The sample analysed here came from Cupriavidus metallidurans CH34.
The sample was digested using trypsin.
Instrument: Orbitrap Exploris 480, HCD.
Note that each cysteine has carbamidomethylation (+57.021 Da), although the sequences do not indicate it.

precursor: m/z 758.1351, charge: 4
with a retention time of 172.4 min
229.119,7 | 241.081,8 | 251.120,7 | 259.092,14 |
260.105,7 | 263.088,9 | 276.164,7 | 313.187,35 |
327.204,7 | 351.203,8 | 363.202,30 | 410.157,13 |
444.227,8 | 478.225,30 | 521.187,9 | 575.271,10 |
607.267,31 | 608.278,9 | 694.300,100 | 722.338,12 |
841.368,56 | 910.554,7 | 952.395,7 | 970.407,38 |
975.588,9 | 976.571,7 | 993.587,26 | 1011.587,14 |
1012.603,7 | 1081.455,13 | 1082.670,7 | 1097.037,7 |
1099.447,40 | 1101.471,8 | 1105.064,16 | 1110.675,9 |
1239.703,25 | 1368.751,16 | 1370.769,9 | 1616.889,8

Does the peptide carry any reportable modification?
No modifications to list.

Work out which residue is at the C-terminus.
Arginine (R)

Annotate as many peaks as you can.
y2 at 276.164; y3 at 363.202; y4 at 478.225; y5 at 607.267; y6 at 694.300; y7 at 841.368; y8 at 970.407; y9 at 1099.447; y19++ at 1105.064; b3 at 313.187; b4 at 444.227; b5 at 575.271; b6 at 722.338; y8-H2O at 952.395; y9-H2O at 1081.455; int(VE) at 229.119; int(EE-H2O) at 241.081; int(EE) at 259.092; int(QM) at 260.105; int(MM) at 263.088; int(MMF) at 410.157

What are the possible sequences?
1. IAQMMFVPVLRPVFTTVEEFSEDSTR [99%]

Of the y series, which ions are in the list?
y2, y3, y4, y5, y6, y7, y8, y9 and y19.